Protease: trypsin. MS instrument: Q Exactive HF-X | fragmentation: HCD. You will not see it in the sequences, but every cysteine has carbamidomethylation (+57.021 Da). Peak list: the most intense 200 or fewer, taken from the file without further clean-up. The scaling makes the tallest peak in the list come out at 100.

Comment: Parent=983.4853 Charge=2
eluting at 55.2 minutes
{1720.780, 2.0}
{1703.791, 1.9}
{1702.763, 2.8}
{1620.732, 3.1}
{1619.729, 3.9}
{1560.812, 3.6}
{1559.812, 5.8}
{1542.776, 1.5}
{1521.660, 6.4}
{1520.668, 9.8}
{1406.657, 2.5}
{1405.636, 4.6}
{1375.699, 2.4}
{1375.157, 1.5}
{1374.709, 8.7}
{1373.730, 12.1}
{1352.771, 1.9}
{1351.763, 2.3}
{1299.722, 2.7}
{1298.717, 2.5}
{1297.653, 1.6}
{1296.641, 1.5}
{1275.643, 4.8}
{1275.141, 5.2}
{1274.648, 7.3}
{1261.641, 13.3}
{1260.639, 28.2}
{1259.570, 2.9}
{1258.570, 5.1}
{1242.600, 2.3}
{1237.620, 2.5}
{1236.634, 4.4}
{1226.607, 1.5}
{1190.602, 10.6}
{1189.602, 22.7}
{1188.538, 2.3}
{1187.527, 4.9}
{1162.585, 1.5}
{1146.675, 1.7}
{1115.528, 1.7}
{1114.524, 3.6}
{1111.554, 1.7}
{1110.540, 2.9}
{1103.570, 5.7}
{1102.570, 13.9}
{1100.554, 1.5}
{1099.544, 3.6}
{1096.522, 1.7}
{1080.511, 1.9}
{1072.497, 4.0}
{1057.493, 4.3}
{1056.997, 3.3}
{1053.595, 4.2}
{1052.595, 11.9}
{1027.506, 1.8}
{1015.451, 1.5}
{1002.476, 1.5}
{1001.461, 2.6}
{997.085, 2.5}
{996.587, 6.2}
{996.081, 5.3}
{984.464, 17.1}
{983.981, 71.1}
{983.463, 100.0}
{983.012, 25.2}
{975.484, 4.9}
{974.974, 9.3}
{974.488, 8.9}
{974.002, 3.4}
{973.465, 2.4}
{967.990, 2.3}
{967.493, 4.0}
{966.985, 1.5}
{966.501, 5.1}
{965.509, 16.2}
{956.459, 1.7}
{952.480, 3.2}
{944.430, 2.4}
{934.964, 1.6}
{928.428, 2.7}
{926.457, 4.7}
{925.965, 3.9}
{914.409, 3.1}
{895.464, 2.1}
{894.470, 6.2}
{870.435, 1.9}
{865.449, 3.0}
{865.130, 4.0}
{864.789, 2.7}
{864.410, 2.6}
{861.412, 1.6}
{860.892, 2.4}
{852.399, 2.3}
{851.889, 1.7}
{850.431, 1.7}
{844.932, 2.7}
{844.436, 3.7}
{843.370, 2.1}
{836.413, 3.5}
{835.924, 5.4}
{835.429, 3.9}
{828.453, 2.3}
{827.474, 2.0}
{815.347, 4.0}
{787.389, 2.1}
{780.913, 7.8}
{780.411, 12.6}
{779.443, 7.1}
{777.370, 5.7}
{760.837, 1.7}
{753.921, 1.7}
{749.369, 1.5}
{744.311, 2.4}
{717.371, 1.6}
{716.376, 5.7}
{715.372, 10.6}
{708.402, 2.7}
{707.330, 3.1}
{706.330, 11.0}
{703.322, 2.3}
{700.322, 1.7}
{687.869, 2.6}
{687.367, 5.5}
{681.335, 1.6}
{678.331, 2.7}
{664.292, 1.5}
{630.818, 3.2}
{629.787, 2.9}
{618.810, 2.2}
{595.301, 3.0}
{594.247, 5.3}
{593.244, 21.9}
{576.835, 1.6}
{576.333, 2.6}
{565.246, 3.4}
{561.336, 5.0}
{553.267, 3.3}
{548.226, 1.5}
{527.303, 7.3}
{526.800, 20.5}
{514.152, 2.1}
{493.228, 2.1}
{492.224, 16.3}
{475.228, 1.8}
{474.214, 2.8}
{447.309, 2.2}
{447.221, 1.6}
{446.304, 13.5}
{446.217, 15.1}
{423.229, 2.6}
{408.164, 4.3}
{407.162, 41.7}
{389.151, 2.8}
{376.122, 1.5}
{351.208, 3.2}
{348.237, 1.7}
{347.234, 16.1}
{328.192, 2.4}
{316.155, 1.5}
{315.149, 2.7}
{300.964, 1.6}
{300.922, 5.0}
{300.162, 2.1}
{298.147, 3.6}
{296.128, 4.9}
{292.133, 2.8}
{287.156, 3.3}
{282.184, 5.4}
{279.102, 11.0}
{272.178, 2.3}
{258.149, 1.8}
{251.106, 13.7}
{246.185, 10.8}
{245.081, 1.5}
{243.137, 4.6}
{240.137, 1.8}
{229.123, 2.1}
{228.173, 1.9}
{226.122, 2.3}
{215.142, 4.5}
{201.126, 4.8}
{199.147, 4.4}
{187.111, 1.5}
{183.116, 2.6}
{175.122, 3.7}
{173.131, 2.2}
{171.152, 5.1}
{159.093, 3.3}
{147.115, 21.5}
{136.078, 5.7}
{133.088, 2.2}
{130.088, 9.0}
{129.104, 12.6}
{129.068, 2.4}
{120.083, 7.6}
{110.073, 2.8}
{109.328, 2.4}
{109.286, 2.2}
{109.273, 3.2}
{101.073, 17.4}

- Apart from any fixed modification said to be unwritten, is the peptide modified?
  Negative.

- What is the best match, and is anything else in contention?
  DYQWLASHADAFDVTVK
Chance of being right: 0.99

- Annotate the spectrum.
  - imm. Q, 101.073
- imm. H, 110.073
- imm. F, 120.083
- y1-H2O, 129.104
- y1-NH3, 130.088
- imm. Y, 136.078
- y1, 147.115
- imm. W, 159.093
- int VT-CO, 173.131
- int VT-H2O, 183.116
- int VT, 201.126
- y2-H2O, 228.173
- y2, 246.185
- a2, 251.106
- b2, 279.102
- int QW-CO, 287.156
- int YQ, 292.133
- int QW, 315.149
- int DVT, 316.155
- y3, 347.234
- y3 13C, 348.237
- b3-H2O, 389.151
- b3, 407.162
- b3 13C, 408.164
- y4, 446.304
- y4 13C, 447.309
- b8-H2O²⁺, 492.224
- y5, 561.336
- a4, 565.246
- b4, 593.244
- b4 13C, 594.247
- y11²⁺, 595.301
- b11²⁺, 629.787
- y12²⁺, 630.818
- a5, 678.331
- y13²⁺, 687.367
- y13²⁺ 13C, 687.869
- b12²⁺, 703.322
- b5, 706.330
- b5 13C, 707.330
- y6, 708.402
- a6, 749.369
- b13²⁺, 760.837
- b6, 777.370
- y7, 779.443
- y14²⁺, 780.411
- y14²⁺ 13C, 780.913
- y15-H2O²⁺, 835.429
- y15-NH3²⁺, 835.924
- y15²⁺, 844.436
- y15²⁺ 13C, 844.932
- b15-H2O²⁺, 851.889
- b15²⁺, 860.892
- y8, 894.470
- y16²⁺, 925.965
- y9, 965.509
- a8, 973.465
- prec-H2O²⁺, 974.488
- prec-NH3²⁺, 974.974
- prec-NH3²⁺ 13C, 975.484
- b8, 1001.461
- b9, 1072.497
- y10, 1102.570
- y10 13C, 1103.570
- b10, 1187.527
- b10 13C, 1188.538
- y11, 1189.602
- y11 13C, 1190.602
- b11, 1258.570
- b11 13C, 1259.570
- y12, 1260.639
- y12 13C, 1261.641
- y13, 1373.730
- b12, 1405.636
- b13, 1520.668
- b13 13C, 1521.660
- y14-NH3, 1542.776
- y14, 1559.812
- y14 13C, 1560.812
- b14, 1619.729
- b14 13C, 1620.732
- b15-H2O, 1702.763
- b15, 1720.780

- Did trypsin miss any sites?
  Missed cleavages: none.

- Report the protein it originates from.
  Aminomethyltransferase (gcvT, A0A2X0S375, Brochothrix thermosphacta), residues 122 to 138.

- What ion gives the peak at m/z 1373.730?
  Peak m/z 1373.730 -> y13: the last 13 residues (LASHADAFDVTVK), charge 1+.

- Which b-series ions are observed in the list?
  b2, b3, b4, b5, b6, b8, b9, b10, b11, b12, b13, b14 and b15.